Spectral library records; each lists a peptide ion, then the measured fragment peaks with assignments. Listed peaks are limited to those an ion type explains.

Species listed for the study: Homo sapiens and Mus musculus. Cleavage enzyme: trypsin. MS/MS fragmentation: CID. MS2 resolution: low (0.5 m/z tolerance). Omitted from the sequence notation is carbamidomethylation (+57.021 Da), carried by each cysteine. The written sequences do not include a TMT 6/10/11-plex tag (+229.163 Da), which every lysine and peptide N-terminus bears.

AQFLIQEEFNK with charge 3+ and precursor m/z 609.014
376.3/0.384 y1
401.7/0.277 b5(2+)
429.2/0.132 b2
448.4/0.276 y5(2+)
465.8/0.214 b6(2+)
490.3/0.715 y2
503.3/0.085 y6-H2O(2+)
530.4/0.792 b7(2+)
595.0/0.912 b8(2+)
620.3/0.186 y3-NH3
637.3/0.752 y3
638.5/0.087 y3 iso1
668.3/0.702 b9(2+)
689.3/0.457 b4
699.3/1.000 y9(2+)
766.3/0.139 y4
802.4/0.665 b5
803.4/0.109 b5 iso1
895.3/0.259 y5
896.3/0.096 y5 iso1
930.5/0.488 b6
1188.6/0.095 b8
Estimated confidence: firm, 99%

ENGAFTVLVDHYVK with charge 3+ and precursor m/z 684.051
376.3/0.359 y1
388.2/0.281 y4(2+)
465.9/0.370 b7-H2O(2+)
474.6/0.146 b7(2+)
475.3/1.000 y2
531.3/0.071 b8(2+)
601.3/0.276 b4 or y8(2+)
638.4/0.725 y3
639.4/0.071 y3 iso1
652.1/0.078 y9(2+)
678.2/0.238 precursor-H2O(3+)
706.8/0.289 b11(2+)
748.2/0.071 b5
761.2/0.081 y11(2+)
775.3/0.309 y4
788.7/0.578 b12(2+)
831.3/0.141 b6-H2O
837.9/0.116 b13(2+)
849.3/0.097 b6
890.5/0.257 y5
891.6/0.067 y5 iso1
948.5/0.330 b7
949.3/0.132 b7 iso1
989.6/0.139 y6
990.6/0.086 y6 iso1
1061.6/0.209 b8
1062.6/0.087 b8 iso1
1160.7/0.115 b9
1161.8/0.065 b9 iso1
1275.6/0.348 b10
1276.6/0.114 b10 iso1
Estimated confidence: firm, 99%

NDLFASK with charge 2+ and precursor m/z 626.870
376.2/0.141 y1
459.2/1.000 b2
463.3/0.170 y2
534.4/0.365 y3
544.3/0.045 a3
617.7/0.502 precursor-H2O(2+)
681.5/0.375 y4
691.3/0.050 a4
719.4/0.224 b4
790.5/0.107 b5
794.5/0.859 y5
877.6/0.096 b6
909.5/0.141 y6
Estimated confidence: firm, 99%

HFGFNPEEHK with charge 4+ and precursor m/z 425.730
257.3/0.431 y2(2+)
286.3/0.483 b3(2+)
321.7/0.433 y3(2+)
359.8/0.065 b4(2+)
367.3/0.777 b1
368.4/0.160 b1 iso1
376.3/0.314 y1
377.5/0.111 y1 iso1
417.0/1.000 b5(2+)
434.8/0.334 y5(2+)
445.3/0.370 y9(3+)
465.3/0.083 b6(2+)
491.9/0.770 y6(2+)
513.4/0.165 y2
530.1/0.583 b7(2+)
565.5/0.422 y7(2+)
571.3/0.182 b3
593.9/0.742 y8(2+)
624.3/0.062 y3-H2O
642.4/0.129 y3
667.6/0.116 y9(2+)
718.2/0.066 b4
832.5/0.052 b5
Estimated confidence: firm, 99%

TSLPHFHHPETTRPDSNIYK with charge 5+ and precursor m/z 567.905
376.4/0.183 y1
377.5/0.019 y1 iso1
383.3/0.050 b5(2+)
525.5/0.088 b7(2+)
531.3/0.060 b3
539.4/0.376 y2
540.3/0.085 y2 iso1
544.9/0.093 y12-H2O(3+)
550.9/0.595 y12(3+)
594.1/0.427 b8(2+)
691.3/0.105 y15(3+)
712.7/0.135 y10(2+)
729.0/1.000 b17(3+)
737.1/0.027 y16(3+)
757.4/0.095 b11(2+)
765.5/0.023 b5
766.7/0.360 y4 or b18(3+)
777.0/0.032 y11(2+)
825.7/0.056 y12(2+)
Estimated confidence: firm, 99%